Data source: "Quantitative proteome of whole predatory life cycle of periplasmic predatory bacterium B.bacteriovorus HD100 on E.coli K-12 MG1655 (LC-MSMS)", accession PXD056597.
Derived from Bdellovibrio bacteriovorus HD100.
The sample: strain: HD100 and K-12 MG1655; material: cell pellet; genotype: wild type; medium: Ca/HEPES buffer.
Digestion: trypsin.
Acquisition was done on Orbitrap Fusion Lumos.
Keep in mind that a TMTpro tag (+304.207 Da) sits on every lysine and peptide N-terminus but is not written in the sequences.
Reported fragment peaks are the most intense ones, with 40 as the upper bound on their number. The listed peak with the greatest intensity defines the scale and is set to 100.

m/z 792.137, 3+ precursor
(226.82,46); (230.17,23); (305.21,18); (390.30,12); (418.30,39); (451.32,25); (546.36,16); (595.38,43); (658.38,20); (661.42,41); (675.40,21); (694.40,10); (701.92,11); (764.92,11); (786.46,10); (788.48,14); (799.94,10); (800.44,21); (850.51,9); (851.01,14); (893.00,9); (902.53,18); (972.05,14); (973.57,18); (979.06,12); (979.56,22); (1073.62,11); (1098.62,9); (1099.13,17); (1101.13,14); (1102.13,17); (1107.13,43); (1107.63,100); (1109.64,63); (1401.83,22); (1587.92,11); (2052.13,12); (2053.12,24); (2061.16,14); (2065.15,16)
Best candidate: LQELNAPDIIIRNEK (confidence 0.99)
Mods: only the fixed ones
Calculated monoisotopic mass: 2373.3877 Da
Share of listed intensity explained: 37%
Backbone bonds with an ion: 10 of 14
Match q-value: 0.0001
From protein: DNA-directed RNA polymerase subunit beta' (rpoC, Q6MJ10)
Identified fragments: 305.21 -> intact tag, 390.30 -> a(1), 418.30 -> b(1), 451.32 -> y(1), 546.36 -> b(2), 595.38 -> y(7)++, 658.38 -> b(3)-NH3, 675.40 -> b(3), 694.40 -> y(3), 786.46 -> prec-NH3+++, 788.48 -> b(4), 850.51 -> y(4), 902.53 -> b(5), 973.57 -> b(6), 979.06 -> y(14)++, 979.56 -> y(14)++ M+1, 1401.83 -> y(9)